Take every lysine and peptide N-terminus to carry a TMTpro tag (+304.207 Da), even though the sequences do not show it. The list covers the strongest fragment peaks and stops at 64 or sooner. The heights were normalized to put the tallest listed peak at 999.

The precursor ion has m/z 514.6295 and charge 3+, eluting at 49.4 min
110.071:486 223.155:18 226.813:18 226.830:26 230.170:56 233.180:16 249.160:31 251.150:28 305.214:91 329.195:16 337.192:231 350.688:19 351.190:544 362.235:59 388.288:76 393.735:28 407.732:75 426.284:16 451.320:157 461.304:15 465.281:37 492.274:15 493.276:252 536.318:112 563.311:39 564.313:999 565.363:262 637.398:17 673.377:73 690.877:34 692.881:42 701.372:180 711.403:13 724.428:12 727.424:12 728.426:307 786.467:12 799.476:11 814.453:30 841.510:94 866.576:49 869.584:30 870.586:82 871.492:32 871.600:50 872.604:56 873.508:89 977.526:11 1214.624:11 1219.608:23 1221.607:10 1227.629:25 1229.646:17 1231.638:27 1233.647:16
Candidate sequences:
  GMAHLYNK (0.99)
Modifications: only the fixed ones
Chemical formula: C57[13C]14H114N14[15N]4O17S
Calculated mass: 1540.8681 Da
Precursor error: -0.9 ppm
Share of listed intensity explained: 75%
Backbone bonds with an ion: 7 of 7
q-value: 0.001
From protein: Threonine ammonia-lyase (ilvA, Q6MP14)
Location: 209-216
Taxon: Bdellovibrio bacteriovorus
Specificity: one end was not made by the enzyme
Peak labels: imm. H (110.071) | internal-HL-CO (223.155) | internal-HL (251.150) | whole tag (305.214) | b4++ (351.190) | b1 (362.235) | b5++ (407.732) | y1 (451.320) | a2 (465.281) | b2 (493.276) | a3 (536.318) | b3 (564.313) | y2 (565.363) | a4 (673.377) | b4 (701.372) | y3-NH3 (711.403) | y3 (728.426) | b5 (814.453) | y4 (841.510) | b6 (977.526)

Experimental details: Proteolysis: trypsin. Instrument used: Orbitrap Fusion Lumos.